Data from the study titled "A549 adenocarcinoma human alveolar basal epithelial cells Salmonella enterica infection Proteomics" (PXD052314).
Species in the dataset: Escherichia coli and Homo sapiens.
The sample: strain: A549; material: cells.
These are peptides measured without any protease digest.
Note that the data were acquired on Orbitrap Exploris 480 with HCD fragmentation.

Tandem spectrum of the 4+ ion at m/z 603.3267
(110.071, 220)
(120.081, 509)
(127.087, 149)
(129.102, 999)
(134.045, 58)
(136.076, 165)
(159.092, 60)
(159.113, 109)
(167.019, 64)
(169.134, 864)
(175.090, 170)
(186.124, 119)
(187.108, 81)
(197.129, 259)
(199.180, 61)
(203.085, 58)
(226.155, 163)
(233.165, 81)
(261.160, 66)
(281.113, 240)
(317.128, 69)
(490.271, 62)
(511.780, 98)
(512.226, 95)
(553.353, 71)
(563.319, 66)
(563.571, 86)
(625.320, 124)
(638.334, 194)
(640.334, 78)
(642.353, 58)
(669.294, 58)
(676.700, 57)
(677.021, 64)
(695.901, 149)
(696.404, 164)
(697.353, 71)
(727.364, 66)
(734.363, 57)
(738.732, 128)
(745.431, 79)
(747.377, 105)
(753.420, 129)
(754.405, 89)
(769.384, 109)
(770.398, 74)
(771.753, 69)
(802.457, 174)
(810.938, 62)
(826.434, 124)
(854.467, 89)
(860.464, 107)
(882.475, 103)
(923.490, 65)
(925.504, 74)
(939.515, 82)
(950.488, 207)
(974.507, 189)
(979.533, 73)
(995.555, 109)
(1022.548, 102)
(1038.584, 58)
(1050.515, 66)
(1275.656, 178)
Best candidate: PVSVKPGEEVIPKDENGKILFD - 90%
Modifications: none | Intensity explained: 36% | Bond coverage: 10 of 21 | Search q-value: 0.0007
Peaks accounted for: {"F immonium": 120.081, "y1": 134.045, "a2": 169.134, "b2": 197.129, "y2": 281.113, "b10^2": 511.780, "int(PGEEVI)": 625.320, "y11^2": 638.334, "y18^3": 676.700, "y20^3": 738.732, "y21^3": 771.753, "b9": 923.490, "y17^2": 950.488, "b10": 1022.548, "y9": 1050.515, "y11": 1275.656}